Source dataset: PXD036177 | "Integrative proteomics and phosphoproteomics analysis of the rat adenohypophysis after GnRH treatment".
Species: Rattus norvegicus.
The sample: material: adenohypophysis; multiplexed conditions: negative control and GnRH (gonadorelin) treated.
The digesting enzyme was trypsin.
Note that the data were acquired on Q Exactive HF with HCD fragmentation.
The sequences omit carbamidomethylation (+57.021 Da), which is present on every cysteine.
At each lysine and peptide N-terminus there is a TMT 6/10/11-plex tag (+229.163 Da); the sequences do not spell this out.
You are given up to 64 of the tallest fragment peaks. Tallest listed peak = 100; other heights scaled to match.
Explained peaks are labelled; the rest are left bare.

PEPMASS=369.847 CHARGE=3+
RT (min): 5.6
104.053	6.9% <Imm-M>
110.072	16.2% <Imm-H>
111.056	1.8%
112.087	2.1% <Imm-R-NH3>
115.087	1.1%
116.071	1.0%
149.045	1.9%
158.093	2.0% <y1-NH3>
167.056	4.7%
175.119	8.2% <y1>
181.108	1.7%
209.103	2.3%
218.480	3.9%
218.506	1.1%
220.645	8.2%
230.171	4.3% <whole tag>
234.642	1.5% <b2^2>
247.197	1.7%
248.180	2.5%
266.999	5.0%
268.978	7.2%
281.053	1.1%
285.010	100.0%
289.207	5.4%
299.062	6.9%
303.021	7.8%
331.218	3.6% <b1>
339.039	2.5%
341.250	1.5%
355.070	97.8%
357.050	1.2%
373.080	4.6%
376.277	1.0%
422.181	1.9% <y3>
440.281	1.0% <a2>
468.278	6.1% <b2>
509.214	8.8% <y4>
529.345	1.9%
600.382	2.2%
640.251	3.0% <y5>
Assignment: THMSSCR [confident]
Mods: only the fixed ones
Elemental formula: C40[13C]4H75N14[15N]O14S2
Intensity explained: 19%
Bond coverage: 5 of 6
Species: Rattus norvegicus